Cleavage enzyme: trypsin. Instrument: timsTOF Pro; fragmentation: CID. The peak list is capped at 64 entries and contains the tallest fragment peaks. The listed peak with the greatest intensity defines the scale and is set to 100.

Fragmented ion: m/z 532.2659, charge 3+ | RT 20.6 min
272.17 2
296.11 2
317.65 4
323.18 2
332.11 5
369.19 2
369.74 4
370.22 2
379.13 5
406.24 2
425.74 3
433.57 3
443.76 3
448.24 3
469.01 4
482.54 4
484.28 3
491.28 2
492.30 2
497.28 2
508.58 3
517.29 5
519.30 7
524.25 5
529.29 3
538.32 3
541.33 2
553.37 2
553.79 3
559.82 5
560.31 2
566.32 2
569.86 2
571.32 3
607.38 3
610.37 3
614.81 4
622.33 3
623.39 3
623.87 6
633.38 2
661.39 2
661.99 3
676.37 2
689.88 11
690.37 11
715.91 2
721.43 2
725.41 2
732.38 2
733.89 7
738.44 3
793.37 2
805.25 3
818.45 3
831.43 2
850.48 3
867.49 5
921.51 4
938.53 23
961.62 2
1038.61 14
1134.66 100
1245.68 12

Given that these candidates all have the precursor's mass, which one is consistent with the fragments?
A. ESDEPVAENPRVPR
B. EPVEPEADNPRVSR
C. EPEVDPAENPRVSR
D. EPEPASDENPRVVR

A = ESDEPVAENPRVPR. Count the b and y ions that match: 7 for A, 0 for B, 0 for C and 0 for D.

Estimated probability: 0.99
Assignments:
1134.66 y10
938.53 y8
1245.68 y11-H2O
689.88 y12++
519.30 y9++
332.11 b3
867.49 y7
921.51 y8-NH3
738.44 y6
425.74 y7-NH3++
607.38 y5-NH3
721.43 y6-NH3
272.17 y2